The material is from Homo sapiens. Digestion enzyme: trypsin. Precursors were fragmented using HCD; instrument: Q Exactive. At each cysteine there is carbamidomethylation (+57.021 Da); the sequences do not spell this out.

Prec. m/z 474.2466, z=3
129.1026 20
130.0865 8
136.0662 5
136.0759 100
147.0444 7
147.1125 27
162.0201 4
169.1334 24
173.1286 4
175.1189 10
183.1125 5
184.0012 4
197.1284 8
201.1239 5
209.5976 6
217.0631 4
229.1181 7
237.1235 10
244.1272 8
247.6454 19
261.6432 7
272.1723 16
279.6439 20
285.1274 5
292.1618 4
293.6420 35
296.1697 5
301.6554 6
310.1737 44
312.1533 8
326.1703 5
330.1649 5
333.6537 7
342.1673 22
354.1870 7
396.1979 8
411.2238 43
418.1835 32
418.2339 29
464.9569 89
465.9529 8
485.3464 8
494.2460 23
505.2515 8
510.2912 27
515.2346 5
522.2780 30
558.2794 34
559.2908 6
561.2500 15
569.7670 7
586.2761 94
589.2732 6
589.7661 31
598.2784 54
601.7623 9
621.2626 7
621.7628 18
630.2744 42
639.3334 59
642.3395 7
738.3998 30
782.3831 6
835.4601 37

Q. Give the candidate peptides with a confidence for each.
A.
1) M(+15.99)NRPAPVEVTYK (0.99)

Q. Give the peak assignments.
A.
ion	m/z
immonium Y	136.08
b5	586.28
y5	639.33
y2	310.17
y3	411.22
y7	835.46
b5 2+	293.64
a5	558.28
b3	418.18
b5-CH4SO	522.28
y6	738.40
y7 2+	418.23
y1	147.11
y4	510.29
int. PV-CO	169.13
b6 2+	342.17
y1-H2O	129.10
y1-NH3	130.09
int. EVT-H2O	312.15
int. PV	197.13
b6-NH3 2+	333.65
int. VE	229.12
b3-CH4SO	354.19
b3 2+	209.60
b7	782.38
int. VT	201.12
int. EVT	330.16
b4	515.23
int. PVE	326.17
int. VT-H2O	183.11
b5-NH3 2+	285.13
int. VT-CO	173.13